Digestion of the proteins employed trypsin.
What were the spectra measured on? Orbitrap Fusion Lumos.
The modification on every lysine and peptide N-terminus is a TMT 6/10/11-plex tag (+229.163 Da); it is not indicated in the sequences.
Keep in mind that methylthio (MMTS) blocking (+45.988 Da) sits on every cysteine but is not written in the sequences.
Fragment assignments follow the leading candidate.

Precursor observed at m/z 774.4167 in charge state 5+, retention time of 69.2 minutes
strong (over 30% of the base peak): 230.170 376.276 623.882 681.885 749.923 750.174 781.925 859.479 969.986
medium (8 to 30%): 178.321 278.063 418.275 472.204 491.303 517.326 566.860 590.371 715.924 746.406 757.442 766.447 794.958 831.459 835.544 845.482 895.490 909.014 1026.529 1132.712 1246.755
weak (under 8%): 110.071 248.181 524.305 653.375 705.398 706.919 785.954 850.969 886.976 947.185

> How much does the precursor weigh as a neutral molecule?
The calculation (m/z − 1.00728) × 5 returns 3867.047 Da.

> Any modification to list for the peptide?
No, none to report.

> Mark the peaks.
376.276 y1
491.303 y2
590.371 y3
705.398 y4
653.375 y7++
681.885 y8++
746.406 y9++
781.925 y10++
831.459 y11++
895.490 y12++
969.986 y13++
1026.529 y14++
835.544 b3
418.275 b3++
517.326 b5++
1132.712 b6
566.860 b6++
1246.755 b7
623.882 b7++
715.924 b9++
766.447 b10++
794.958 b11++
859.479 b12++
909.014 b13++
886.976 y12-NH3++
706.919 b9-H2O++
757.442 b10-H2O++
785.954 b11-H2O++
850.969 b12-NH3++
278.063 internal CQ
472.204 internal PSTGE
230.170 whole tag

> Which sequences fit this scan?
1. KTFPTVNPSTGEVICQVAEGNKEDVDK (99%)